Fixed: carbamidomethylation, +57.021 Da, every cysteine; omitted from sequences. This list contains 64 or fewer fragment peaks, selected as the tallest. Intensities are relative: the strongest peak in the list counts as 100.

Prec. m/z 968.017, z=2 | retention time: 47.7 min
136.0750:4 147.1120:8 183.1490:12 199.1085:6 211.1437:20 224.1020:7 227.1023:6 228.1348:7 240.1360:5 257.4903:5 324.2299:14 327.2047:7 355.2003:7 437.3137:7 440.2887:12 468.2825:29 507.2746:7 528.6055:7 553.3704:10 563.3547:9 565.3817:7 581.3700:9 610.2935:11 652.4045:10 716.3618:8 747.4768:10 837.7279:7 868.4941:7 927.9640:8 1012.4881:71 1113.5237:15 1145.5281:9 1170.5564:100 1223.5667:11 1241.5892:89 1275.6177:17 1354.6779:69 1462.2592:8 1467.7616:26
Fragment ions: y(5) (610.2935), y(9) (1012.4881), y(10) +T (1113.5237), y(11) +G (1170.5564), y(12) +A (1241.5892), y(13) +L (1354.6779), y(14) +I (1467.7616), b(4) (355.2003), b(5) +I (468.2825), b(6) +I (581.3700), y(12)-H2O (1223.5667), b(3)-H2O (240.1360), b(6)-H2O (563.3547), b(8)-H2O (747.4768), a(4) (327.2047), a(5) (440.2887), a(6) (553.3704), PI-CO internal (183.1490), TP internal (199.1085), PI internal (211.1437), PII internal (324.2299), PIIL internal (437.3137), Imm-Y (136.0750)
Assignment: LGSPIILAGTPGTFSYANR [probable]
Modified residues: none
Chemical formula: C88H139N23O26
Matched intensity: 81%
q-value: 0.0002
Source protein: tagatose-bisphosphate aldolase (gatY, B0MEG7)
Protein positions: 44-62
Taxon: Anaerostipes caccae

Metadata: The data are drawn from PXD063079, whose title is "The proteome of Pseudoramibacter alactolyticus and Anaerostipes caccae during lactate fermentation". The study covers Anaerostipes caccae and Pseudoramibacter alactolyticus. Conditions of this sample: material: cells; time: mid-exponential phase. The digest was prepared with trypsin. Spectra were recorded on Q Exactive using HCD fragmentation.